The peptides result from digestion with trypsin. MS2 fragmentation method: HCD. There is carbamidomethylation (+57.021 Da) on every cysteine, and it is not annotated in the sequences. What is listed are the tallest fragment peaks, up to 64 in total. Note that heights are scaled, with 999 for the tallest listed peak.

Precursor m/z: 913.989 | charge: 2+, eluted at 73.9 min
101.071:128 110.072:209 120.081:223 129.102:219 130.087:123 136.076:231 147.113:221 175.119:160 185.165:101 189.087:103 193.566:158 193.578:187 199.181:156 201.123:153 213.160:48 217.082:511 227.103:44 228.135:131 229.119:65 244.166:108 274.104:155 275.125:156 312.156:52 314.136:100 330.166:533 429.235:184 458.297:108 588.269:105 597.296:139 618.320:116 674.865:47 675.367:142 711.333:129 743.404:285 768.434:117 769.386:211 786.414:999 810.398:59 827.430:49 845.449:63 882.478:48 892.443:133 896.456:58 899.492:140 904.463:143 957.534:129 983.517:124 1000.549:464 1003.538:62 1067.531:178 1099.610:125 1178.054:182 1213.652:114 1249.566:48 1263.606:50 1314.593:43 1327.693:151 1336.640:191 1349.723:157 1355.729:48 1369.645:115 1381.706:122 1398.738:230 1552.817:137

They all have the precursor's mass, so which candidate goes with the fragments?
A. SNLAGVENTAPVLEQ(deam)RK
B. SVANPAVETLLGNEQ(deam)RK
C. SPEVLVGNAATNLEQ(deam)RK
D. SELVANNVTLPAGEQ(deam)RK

D; SELVANNVTLPAGEQ(deam)RK. Matched b and y ions: 1 for A, 2 for B, 2 for C and 13 for D.

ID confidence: firm
Fragment matches: y1 (147.113), y5 (618.320), y7 (786.414), y8 (899.492), y9 (1000.549), y10 (1099.610), y11 (1213.652), y12 (1327.693), y13 (1398.738), b2 (217.082), b3 (330.166), b4 (429.235), b8 (827.430), y1-H2O (129.102), y1-NH3 (130.087), y7-NH3 (769.386), y8-NH3 (882.478), y9-NH3 (983.517), y13-NH3 (1381.706), b3-H2O (312.156), b6-NH3 (597.296), b7-NH3 (711.333), b8-NH3 (810.398), a2 (189.087), internal LV-CO (185.165), internal VT (201.123), internal LV (213.160)